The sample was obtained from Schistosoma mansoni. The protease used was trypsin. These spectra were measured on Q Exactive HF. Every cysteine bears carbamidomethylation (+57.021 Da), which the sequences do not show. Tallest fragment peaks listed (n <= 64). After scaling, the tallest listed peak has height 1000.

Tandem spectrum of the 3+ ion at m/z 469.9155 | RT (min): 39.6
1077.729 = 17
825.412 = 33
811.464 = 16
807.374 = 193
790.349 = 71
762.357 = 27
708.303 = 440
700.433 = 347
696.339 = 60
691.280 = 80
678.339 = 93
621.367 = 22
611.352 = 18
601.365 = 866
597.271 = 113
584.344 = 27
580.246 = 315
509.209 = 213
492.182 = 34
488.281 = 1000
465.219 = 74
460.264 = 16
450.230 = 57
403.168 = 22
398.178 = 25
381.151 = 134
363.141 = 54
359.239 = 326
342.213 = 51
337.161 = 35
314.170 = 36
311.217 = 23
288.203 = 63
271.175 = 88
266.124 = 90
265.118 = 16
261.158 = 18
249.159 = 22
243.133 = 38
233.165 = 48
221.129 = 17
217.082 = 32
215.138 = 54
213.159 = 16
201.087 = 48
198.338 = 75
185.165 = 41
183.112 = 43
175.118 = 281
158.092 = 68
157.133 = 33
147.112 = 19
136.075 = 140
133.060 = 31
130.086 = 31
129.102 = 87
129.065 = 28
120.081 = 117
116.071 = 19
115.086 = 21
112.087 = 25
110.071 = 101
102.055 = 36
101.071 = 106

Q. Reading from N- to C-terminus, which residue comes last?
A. That is arginine (R).

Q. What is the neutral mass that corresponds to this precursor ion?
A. The m/z less the proton mass (1.00728), all multiplied by 3, is 1406.725 Da.

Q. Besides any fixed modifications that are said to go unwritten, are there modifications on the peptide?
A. No, none to report.

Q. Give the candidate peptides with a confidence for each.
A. DQHQAQVIEALR - almost certain, 99%

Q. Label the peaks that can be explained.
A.
- 175.118: y1
- 288.203: y2
- 359.239: y3
- 488.281: y4
- 601.365: y5
- 700.433: y6
- 381.151: b3
- 509.209: b4
- 580.246: b5
- 708.303: b6
- 807.374: b7
- 158.092: y1-NH3
- 271.175: y2-NH3
- 342.213: y3-NH3
- 584.344: y5-NH3
- 811.464: y7-NH3
- 363.141: b3-H2O
- 492.182: b4-NH3
- 691.280: b6-NH3
- 790.349: b7-NH3
- 185.165: internal VI-CO
- 201.087: internal EA
- 213.159: internal VI
- 215.138: internal IE-CO
- 243.133: internal IE
- 266.124: internal QH
- 314.170: internal IEA
- 337.161: internal HQA
- 465.219: internal QHQA
- 101.071: imm(Q)
- 102.055: imm(E)
- 110.071: imm(H)
- 112.087: imm(R-NH3)